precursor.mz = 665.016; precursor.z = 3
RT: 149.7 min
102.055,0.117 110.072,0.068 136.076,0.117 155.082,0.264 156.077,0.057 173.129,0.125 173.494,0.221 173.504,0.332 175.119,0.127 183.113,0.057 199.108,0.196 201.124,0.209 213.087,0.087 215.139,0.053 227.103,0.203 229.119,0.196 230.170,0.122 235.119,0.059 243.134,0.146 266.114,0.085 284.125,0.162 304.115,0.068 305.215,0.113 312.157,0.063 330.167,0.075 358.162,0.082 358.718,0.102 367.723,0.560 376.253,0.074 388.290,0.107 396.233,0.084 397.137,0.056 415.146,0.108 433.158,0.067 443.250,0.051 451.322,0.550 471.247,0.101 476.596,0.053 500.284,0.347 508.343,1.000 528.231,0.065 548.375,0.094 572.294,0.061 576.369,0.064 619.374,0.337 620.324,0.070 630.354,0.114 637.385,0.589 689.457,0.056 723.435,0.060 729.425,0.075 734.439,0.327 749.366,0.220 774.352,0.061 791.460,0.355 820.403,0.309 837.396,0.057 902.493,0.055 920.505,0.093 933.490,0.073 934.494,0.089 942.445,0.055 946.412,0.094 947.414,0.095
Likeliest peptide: LDIETSDVSLEGPEGK[TMTpro] (prob. 99%)
Explained intensity: 64% | Bonds covered: 10 of 15 | Observed mass: 1992.026 Da | Stretches of unproven order: L1-D2, I3-E4, S6-D7, V8-L10
Annotation: 451.322 (y1 +K[TMTpro]), 508.343 (y2 +G), 637.385 (y3 +E), 734.439 (y4 +P), 367.723 (y4^2), 791.460 (y5 +G), 396.233 (y5^2), 920.505 (y6 +E), 229.119 (b2 +LD), 471.247 (b4 +IE), 572.294 (b5 +T), 774.352 (b7 +SD), 619.374 (y3-H2O), 358.718 (y4-H2O^2), 902.493 (y6-H2O), 942.445 (b9-H2O), 201.124 (a2), 443.250 (a4), 155.082 (int(GP)), 199.108 (int(PE-CO)), 215.139 (int(IE-CO)), 227.103 (int(PE)), 243.134 (int(IE)), 266.114 (int(EGP-H2O)), 284.125 (int(EGP)), 304.115 (int(TSD)), 312.157 (int(SLE-H2O)), 330.167 (int(SLE)), 358.162 (int(DIE)), 433.158 (int(ETSD)), 102.055 (immonium E), 305.215 (cleaved tag)

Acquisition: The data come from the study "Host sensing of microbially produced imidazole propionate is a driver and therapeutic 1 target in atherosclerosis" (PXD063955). Derived from Mus musculus. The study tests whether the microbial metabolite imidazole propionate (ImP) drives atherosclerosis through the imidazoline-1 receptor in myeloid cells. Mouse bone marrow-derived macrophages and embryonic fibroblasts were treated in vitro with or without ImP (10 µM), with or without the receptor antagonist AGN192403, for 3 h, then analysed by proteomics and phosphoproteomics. Protease used: trypsin. The measurements used Orbitrap Fusion as the mass spectrometer and HCD for fragmentation.